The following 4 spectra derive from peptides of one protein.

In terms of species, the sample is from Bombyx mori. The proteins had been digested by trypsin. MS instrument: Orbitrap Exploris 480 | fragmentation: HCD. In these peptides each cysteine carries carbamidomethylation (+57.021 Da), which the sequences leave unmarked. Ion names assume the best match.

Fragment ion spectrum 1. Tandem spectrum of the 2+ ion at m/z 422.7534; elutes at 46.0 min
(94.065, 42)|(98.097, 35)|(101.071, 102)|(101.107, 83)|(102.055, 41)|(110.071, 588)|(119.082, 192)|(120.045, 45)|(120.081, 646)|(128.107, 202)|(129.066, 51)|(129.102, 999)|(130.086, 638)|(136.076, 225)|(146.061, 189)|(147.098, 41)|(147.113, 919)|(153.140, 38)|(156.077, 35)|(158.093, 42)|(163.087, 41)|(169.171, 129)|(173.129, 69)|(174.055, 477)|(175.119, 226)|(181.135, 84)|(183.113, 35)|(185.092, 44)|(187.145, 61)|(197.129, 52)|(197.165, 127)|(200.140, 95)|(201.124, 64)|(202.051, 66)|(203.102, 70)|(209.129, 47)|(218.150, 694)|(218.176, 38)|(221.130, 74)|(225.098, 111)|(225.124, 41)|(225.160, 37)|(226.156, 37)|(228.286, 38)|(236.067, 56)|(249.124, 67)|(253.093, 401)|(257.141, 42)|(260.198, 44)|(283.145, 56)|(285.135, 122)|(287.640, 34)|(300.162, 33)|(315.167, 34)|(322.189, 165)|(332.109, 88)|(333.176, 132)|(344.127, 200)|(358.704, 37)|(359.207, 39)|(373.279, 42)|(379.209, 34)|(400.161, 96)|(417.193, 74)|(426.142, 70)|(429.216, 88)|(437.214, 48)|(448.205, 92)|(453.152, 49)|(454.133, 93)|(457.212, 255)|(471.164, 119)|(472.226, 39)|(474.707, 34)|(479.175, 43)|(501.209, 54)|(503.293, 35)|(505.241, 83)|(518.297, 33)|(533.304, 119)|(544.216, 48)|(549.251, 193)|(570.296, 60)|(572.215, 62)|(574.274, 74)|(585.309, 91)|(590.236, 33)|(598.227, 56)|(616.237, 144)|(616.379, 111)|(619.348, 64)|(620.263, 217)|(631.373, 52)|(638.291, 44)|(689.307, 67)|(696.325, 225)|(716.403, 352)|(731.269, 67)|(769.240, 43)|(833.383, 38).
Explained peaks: 147.113 is y1; 260.198 is y2; 373.279 is y3; 619.348 is y5; 716.403 is y6; 358.704 is y6^2+; 226.156 is b2; 472.226 is b4; 585.309 is b5; 129.102 is y1-H2O; 130.086 is y1-NH3; 209.129 is b2-NH3; 101.107 is a1
Best hit: KPMDLIK (prob. 0.99)

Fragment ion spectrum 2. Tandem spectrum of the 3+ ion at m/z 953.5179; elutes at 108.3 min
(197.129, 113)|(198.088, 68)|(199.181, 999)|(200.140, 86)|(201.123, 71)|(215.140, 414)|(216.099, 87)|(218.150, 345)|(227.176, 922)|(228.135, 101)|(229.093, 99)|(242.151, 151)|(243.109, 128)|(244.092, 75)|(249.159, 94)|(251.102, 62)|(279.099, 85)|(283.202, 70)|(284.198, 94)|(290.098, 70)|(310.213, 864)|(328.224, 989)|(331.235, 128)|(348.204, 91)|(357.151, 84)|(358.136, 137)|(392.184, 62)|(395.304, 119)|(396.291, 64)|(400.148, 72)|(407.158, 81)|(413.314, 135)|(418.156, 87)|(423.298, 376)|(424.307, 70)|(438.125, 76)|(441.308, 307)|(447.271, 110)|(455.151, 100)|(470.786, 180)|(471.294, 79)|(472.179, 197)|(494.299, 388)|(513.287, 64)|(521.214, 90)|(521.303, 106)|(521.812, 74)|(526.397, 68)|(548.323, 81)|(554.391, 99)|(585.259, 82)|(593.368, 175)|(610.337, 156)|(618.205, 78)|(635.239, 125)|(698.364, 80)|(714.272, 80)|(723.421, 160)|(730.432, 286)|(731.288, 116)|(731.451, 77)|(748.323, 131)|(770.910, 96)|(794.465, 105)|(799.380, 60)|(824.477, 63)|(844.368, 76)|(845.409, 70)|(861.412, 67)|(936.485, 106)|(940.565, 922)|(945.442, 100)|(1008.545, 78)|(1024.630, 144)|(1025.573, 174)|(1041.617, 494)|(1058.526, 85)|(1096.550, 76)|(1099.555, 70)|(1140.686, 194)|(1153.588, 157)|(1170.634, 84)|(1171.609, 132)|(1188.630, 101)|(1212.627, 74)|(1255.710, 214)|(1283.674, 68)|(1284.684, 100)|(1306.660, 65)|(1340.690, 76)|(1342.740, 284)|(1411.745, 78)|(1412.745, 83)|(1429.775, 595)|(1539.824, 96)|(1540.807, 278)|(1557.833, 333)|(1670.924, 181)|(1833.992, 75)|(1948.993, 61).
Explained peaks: 218.150 is y2; 331.235 is y3; 494.299 is y4; 593.368 is y5; 730.432 is y6; 940.565 is y8; 470.786 is y8^2+; 1041.617 is y9; 1140.686 is y10; 1255.710 is y11; 1342.740 is y12; 1557.833 is y14; 1670.924 is y15; 1833.992 is y16; 1948.993 is y17; 227.176 is b2; 328.224 is b3; 441.308 is b4; 554.391 is b5; 1025.573 is b9; 1188.630 is b10; 1429.775 is b12; 200.140 is y2-H2O; 201.123 is y2-NH3; 1539.824 is y14-H2O; 1540.807 is y14-NH3; 770.910 is y14-NH3^2+; 310.213 is b3-H2O; 423.298 is b4-H2O; 1008.545 is b9-NH3; 1171.609 is b10-NH3; 1284.684 is b11-NH3; 1412.745 is b12-NH3; 199.181 is a2; 413.314 is a4; 526.397 is a5; 197.129 is internal-LT-H2O; 198.088 is internal-QS-H2O; 215.140 is internal-LT; 216.099 is internal-QS; 228.135 is internal-LN; 229.093 is internal-NN; 242.151 is internal-IQ; 243.109 is internal-NQ; 244.092 is internal-QD; 251.102 is internal-DY-CO; 279.099 is internal-DY; 290.098 is internal-SSD; 348.204 is internal-PLH; 357.151 is internal-NNQ; 358.136 is internal-NQD; 392.184 is internal-DYI; 407.158 is internal-QDY; 418.156 is internal-QSSD; 447.271 is internal-PLHV; 472.179 is internal-NNQD; 513.287 is internal-LHVY; 610.337 is internal-PLHVY; 723.421 is internal-PLHVYI
Best hit: LLTLLNNQDYIQSSDVTPLHVYIAK (prob. 0.99)

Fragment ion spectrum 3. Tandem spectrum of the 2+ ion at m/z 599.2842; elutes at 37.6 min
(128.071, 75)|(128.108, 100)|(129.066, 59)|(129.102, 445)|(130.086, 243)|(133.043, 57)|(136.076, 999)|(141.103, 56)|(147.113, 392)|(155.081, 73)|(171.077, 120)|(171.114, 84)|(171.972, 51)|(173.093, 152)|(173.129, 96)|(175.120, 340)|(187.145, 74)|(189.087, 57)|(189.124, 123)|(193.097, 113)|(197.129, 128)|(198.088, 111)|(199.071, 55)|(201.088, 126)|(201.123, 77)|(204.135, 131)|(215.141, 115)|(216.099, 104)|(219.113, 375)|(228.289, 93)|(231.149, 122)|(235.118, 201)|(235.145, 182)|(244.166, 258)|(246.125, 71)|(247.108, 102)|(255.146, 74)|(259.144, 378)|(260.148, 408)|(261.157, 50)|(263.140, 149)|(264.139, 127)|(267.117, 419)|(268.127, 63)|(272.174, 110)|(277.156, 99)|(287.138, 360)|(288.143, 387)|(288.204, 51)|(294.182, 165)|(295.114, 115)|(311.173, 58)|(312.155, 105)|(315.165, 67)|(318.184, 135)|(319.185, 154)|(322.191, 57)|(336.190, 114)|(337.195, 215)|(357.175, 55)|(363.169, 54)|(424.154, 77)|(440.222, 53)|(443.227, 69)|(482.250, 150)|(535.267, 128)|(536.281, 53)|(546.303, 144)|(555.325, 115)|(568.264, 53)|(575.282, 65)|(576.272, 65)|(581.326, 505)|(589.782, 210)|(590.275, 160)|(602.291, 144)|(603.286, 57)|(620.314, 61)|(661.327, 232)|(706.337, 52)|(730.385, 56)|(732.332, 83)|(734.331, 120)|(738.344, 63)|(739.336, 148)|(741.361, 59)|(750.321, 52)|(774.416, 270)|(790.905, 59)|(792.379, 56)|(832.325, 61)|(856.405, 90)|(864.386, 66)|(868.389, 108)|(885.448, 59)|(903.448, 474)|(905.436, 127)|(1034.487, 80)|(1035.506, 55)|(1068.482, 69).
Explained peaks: 175.120 is y1; 546.303 is y4; 661.327 is y5; 774.416 is y6; 903.448 is y7; 1034.487 is y8; 295.114 is b2; 424.154 is b3; 885.448 is y7-H2O; 443.227 is y7-H2O^2+; 267.117 is a2; 590.275 is p-H2O^2+; 357.175 is internal-LDQ; 136.076 is immonium Y
Best hit: YMELDQKDR (prob. 0.99)

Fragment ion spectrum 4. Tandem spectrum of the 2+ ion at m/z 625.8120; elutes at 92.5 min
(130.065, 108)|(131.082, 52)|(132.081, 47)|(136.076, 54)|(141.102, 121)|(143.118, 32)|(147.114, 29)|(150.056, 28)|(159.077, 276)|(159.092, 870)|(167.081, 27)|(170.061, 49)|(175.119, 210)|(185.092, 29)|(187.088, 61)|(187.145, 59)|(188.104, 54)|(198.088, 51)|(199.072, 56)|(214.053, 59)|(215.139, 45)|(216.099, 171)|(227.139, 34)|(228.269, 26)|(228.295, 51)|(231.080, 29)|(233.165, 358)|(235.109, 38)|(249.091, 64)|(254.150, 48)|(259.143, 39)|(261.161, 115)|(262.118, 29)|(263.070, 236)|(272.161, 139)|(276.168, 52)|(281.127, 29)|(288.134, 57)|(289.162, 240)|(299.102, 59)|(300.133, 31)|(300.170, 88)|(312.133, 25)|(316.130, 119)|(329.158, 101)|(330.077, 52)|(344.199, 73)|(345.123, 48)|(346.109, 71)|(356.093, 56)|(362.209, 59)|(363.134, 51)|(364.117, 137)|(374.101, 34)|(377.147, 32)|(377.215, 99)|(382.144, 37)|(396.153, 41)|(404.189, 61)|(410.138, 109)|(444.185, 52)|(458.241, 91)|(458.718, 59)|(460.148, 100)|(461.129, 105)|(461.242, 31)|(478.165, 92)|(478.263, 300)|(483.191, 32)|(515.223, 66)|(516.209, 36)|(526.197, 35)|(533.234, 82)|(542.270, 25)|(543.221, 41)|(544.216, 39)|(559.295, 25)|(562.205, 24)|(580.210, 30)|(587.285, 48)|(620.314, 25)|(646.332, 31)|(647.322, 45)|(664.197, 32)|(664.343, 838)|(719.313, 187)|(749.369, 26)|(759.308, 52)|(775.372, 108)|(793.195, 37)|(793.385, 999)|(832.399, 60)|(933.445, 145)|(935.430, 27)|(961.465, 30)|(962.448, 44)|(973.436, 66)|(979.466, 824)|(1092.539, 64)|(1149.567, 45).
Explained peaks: 175.119 is y1; 276.168 is y2; 377.215 is y3; 478.263 is y4; 664.343 is y5; 793.385 is y6; 979.466 is y7; 1149.567 is y9; 159.077 is b2; 272.161 is b3; 458.241 is b4; 587.285 is b5; 259.143 is y2-NH3; 646.332 is y5-H2O; 647.322 is y5-NH3; 775.372 is y6-H2O; 962.448 is y7-NH3; 254.150 is b3-H2O; 131.082 is a2; 288.134 is internal-WT; 300.170 is internal-LW; 316.130 is internal-WE; 159.092 is immonium W
Best hit: TGLWEWTTTR (prob. 0.99)

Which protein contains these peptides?
TROVE domain-containing protein (A0A8R1WIG7).

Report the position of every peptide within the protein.
KPMDLIK (143-149), LLTLLNNQDYIQSSDVTPLHVYIAK (286-310), TGLWEWTTTR (345-354), YMELDQKDR (542-550).

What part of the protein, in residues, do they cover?
51 of 635 residues (8%).